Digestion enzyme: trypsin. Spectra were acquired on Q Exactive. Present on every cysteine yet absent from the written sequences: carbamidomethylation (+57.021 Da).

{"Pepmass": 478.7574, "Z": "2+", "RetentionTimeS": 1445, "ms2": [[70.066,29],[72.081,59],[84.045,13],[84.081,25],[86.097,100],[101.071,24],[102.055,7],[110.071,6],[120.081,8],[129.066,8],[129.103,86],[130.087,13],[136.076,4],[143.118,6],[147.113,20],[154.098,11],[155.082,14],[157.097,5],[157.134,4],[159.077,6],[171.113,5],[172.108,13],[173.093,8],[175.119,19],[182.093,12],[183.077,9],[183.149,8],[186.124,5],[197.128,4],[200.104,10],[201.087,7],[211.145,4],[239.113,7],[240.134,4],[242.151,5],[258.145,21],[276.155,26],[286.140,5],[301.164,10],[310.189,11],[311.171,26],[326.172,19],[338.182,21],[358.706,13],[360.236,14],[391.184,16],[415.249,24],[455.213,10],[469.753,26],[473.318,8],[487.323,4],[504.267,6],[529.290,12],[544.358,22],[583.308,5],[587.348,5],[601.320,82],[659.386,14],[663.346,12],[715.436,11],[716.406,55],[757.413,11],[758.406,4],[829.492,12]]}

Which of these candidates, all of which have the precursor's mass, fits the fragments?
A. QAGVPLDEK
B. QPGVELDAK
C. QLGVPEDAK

QAGVPLDEK, candidate A.

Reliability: 0.99
Peak assignments:
P immonium 70.066
V immonium 72.081
E-H2O immonium 84.045
K-NH3 immonium 84.081
L/I immonium 86.097
a1 101.071
E immonium 102.055
int AG 129.066
y1-H2O 129.103
y1-NH3 130.087
y1 147.113
int GV 157.097
a2 172.108
b2-H2O 182.093
b2-NH3 183.077
int PL-CO 183.149
int VP 197.128
b2 200.104
int PL 211.145
b3-H2O 239.113
y2-H2O 258.145
y2 276.155
y5²⁺ 301.164
int PLD 326.172
b4-H2O 338.182
y3 391.184
int PLDE 455.213
prec-H2O²⁺ 469.753
y4 504.267
y5-H2O 583.308
y5 601.320
b7-H2O 663.346
y7 757.413